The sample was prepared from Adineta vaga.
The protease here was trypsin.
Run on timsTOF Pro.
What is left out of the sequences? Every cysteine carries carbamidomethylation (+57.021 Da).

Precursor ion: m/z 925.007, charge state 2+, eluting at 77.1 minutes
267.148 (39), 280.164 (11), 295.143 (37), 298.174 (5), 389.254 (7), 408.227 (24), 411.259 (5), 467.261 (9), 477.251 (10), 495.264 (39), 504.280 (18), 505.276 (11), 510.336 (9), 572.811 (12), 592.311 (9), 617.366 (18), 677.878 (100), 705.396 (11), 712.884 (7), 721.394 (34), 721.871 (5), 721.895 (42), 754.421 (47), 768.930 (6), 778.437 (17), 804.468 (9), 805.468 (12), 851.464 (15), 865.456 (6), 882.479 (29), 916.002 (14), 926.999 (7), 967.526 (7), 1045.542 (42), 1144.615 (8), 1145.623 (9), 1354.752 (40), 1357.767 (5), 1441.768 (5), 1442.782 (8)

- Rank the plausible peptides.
    FFLSPLVYQHIDTIR: firm, 99%

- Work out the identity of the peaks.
  267.148 a2 | 280.164 int LSP-H2O | 295.143 b2 | 298.174 int LSP | 389.254 y3 | 408.227 b3 | 411.259 int LSPL | 477.251 b4-H2O | 495.264 b4 | 504.280 y4 | 572.811 y9^2+ | 592.311 b5 | 617.366 y5 | 677.878 y11^2+ | 705.396 b6 | 712.884 y12-NH3^2+ | 721.394 y12^2+ | 721.871 b12-H2O^2+ | 721.895 y12^2+ isotope | 754.421 y6 | 768.930 y13-H2O^2+ | 804.468 b7 | 851.464 y14^2+ | 865.456 y7-NH3 | 882.479 y7 | 916.002 precursor-H2O^2+ | 967.526 b8 | 1045.542 y8 | 1144.615 y9 | 1145.623 y9 isotope | 1354.752 y11 | 1441.768 y12 | 1442.782 y12 isotope

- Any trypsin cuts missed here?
  The peptide contains none.

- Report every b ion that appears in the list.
  b2, b3, b4, b5, b6, b7 and b8.

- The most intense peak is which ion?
  Peak m/z 677.878 -> y11^2+: the last 11 residues (PLVYQHIDTIR), charge 2+.